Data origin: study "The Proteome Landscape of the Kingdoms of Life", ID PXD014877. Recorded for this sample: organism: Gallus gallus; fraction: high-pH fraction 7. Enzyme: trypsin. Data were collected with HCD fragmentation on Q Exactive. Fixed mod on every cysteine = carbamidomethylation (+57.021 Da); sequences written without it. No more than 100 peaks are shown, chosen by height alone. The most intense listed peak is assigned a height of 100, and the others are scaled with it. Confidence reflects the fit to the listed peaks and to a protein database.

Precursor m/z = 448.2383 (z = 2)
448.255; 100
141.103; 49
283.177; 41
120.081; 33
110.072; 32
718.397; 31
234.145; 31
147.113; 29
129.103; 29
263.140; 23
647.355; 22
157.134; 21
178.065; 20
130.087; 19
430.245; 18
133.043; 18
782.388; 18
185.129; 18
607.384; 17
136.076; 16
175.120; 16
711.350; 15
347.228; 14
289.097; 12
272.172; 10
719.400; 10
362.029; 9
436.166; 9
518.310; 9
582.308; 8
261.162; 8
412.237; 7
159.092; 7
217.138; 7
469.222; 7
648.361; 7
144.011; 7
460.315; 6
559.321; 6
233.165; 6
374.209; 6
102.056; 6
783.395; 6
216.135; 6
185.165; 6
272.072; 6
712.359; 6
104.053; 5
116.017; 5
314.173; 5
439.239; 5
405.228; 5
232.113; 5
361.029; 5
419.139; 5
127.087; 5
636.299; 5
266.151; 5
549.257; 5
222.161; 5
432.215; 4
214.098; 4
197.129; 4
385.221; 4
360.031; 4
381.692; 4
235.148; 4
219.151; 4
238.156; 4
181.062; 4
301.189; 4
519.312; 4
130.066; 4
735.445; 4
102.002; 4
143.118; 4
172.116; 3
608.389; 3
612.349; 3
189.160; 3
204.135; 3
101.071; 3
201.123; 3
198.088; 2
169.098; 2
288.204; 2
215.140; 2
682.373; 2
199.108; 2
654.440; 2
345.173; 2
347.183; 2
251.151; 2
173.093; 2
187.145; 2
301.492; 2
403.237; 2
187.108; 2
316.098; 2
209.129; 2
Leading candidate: CQFLLSK
Probability correct: 0.99
PTMs: only the fixed ones; Molecular formula: C40H66N10O11S; Monoisotopic mass: 894.4633 Da; Matched intensity: 26%; Backbone bonds with an ion: 6 of 6; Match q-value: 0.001; Observed mass: 894.462 Da
Interpreted peaks: imm(Q) 101.071; imm(F) 120.081; y1-H2O 129.103; y1-NH3 130.087; a1 133.043; y1 147.113; y2-H2O 216.135; y2 234.145; y2 M+1 235.148; b2-NH3 272.072; b2 289.097; y3 347.228; b3-NH3 419.139; b3 436.166; precursor-H2O^2+ 439.239; y4 460.315; y5 607.384; y5 M+1 608.389; y6 735.445